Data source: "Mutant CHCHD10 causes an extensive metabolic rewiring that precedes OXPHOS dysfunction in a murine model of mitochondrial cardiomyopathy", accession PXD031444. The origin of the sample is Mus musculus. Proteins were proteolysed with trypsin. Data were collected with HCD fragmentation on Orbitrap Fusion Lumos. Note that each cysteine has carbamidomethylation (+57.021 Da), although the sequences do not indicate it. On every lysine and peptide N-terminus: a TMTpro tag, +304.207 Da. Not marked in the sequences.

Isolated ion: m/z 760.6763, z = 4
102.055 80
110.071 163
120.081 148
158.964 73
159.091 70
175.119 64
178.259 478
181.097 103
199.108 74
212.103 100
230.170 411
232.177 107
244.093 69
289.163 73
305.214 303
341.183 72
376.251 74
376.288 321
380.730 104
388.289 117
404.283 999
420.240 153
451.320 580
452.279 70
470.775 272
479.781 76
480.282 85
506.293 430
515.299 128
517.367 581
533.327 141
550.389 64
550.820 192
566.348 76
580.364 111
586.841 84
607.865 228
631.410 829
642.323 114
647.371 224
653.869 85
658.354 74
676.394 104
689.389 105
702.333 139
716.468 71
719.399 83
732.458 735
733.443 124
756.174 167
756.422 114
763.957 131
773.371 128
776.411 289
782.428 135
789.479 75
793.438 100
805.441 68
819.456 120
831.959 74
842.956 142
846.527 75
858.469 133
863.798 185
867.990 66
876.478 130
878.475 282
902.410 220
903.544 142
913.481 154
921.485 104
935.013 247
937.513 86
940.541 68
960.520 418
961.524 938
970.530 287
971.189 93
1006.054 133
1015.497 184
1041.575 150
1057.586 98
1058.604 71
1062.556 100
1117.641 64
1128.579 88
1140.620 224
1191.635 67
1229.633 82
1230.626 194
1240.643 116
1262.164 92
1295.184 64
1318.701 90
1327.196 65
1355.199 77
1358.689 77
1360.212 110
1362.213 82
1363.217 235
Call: VINEPTAAALAYGLDKSEDK, carrying a sodium ion in place of a proton (+21.982 Da) at an undetermined site
Estimated confidence: 0.90
Not ruled out: nothing close
Precursor neutral mass: 3038.676 Da
What each peak is: 404.28 is b1, 961.52 is y12-H2O++, 631.41 is b3, 517.37 is b2, 451.32 is y1, 376.29 is a1, 305.21 is intact tag, 970.53 is y12++, 878.48 is y10++, 935.01 is y11++, 607.87 is y5++, 1140.62 is y16++, 756.17 is p-H2O++++, 1041.58 is y14++, 842.96 is y9++, 782.43 is y4, 1006.05 is y13++, 756.42 is p-NH3++++, 1262.16 is y18++, 1318.70 is y19++, 102.06 is immonium E, 566.35 is y2, 341.18 is int(PTAA), 940.54 is b6-H2O, 1295.18 is b19++